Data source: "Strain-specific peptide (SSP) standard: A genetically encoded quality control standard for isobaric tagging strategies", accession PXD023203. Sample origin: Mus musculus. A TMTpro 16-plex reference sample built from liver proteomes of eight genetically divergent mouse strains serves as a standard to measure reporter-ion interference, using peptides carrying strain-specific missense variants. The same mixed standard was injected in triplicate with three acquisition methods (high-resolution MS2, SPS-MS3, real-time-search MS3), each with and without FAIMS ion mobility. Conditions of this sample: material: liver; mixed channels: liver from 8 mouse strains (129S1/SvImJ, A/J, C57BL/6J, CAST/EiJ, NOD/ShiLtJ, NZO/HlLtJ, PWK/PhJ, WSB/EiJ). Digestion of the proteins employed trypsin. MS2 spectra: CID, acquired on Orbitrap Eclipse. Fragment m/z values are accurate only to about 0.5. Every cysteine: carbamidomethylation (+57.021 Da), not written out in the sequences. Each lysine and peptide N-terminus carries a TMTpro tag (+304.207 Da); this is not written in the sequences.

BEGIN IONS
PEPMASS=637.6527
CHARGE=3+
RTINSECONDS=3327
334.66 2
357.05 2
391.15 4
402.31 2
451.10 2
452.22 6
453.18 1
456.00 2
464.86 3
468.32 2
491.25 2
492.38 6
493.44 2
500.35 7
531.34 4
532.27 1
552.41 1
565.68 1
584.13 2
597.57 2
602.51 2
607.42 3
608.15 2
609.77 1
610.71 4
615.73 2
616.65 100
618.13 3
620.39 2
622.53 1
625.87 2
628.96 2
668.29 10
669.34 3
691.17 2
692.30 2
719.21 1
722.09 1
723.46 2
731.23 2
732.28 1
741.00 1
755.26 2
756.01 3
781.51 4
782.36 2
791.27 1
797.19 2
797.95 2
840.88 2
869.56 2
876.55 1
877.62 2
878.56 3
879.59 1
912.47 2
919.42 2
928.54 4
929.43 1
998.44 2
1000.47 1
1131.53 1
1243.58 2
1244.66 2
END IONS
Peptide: M(ox)PYTDAMIHEVQR (0.75); else MPYTDAM(ox)IHEVQR (0.25)
Too few site-determining ions to place the modification firmly.
Peaks accounted for for the first candidate:
402.31  y3+
668.29  y5+
781.51  y6+
391.15  y6++
492.38  y8++
452.22  b1+
928.54  b5+
500.35  b6++
691.17  b9++
755.26  b10++
453.18  b1+ iso1
669.34  y5+ iso1
782.36  y6+ iso1
929.43  b5+ iso1